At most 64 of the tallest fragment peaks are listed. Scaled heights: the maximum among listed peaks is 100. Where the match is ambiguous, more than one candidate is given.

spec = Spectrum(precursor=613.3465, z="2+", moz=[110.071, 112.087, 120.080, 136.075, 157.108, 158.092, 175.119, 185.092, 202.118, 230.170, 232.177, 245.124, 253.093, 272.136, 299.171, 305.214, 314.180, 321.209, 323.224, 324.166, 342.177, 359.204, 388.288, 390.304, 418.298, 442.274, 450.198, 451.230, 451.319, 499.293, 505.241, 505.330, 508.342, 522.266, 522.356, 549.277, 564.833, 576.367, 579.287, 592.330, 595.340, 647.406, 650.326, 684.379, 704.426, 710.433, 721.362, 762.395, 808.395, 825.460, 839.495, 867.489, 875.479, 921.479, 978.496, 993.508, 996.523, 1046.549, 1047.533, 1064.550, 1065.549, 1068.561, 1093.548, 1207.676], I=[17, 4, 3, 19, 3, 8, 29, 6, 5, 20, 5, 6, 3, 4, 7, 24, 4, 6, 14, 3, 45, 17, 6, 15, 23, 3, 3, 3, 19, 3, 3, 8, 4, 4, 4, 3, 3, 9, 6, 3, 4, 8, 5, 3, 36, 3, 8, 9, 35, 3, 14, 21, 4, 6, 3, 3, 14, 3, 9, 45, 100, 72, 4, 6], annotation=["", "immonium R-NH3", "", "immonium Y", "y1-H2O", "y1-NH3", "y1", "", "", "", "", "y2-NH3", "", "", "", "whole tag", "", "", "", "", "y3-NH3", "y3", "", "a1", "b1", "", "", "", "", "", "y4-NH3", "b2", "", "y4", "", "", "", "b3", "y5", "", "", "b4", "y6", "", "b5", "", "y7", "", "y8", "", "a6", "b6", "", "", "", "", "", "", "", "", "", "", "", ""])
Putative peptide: [TMTpro]-ISAAGYPSR
Confidence in the match: high
Formula: C48[13C]7H89N13[15N]2O16
Intensity explained: 44%
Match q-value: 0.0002
From protein: Unconventional myosin-Vb (Myo5b, P21271)
Protein positions: 690-698
Measured neutral mass: 1224.678 Da
Order not fixed by the main ion series: P7-S8

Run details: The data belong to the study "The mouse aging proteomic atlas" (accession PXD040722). The biological material was derived from Mus musculus. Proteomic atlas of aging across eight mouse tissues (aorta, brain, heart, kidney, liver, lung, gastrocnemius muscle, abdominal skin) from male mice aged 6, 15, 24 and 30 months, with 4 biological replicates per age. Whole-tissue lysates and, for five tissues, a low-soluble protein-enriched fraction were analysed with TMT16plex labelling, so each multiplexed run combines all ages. Experimental condition: strain: C57BL/6J; genotype: wild type; mixed in run: ages 6, 15, 24 and 30 months. The peptides come from proteins digested with trypsin. Data were collected on Orbitrap Fusion Lumos.